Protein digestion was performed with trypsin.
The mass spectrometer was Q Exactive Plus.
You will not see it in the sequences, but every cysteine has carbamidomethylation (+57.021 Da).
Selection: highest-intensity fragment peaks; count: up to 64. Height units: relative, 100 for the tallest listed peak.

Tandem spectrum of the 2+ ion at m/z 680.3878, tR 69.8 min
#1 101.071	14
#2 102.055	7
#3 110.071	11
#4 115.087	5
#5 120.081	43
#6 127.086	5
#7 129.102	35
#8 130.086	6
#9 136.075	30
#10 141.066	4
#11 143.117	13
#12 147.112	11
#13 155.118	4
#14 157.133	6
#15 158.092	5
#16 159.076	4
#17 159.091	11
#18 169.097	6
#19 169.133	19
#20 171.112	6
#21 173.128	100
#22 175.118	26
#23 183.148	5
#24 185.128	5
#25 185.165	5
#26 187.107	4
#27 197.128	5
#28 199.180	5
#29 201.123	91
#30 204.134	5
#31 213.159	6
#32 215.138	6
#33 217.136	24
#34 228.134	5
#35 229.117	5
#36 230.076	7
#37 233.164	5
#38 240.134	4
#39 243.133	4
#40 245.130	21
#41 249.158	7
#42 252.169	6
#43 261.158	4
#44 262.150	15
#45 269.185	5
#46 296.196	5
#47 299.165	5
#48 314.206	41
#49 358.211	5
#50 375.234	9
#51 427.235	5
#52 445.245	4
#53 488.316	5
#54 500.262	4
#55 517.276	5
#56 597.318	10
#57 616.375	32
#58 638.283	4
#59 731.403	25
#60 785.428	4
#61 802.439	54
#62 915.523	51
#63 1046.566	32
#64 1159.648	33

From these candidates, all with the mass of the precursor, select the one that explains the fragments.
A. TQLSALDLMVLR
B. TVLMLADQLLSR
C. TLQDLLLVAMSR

B

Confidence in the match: secure, 99%
Explained peaks:
Q immonium	101.071
internal LA-28	157.133
y1-17	158.092
a2	173.128
y1	175.118
internal LA	185.128
internal VL-28	185.165
b2	201.123
internal VL	213.159
internal LM-28	217.136
internal LM	245.130
y2	262.150
b3-18	296.196
b3	314.206
y3-17	358.211
y3	375.234
b4-18	427.235
b4	445.245
y4	488.316
y5	616.375
y6	731.403
y7	802.439
y8	915.523
y9	1046.566
y10	1159.648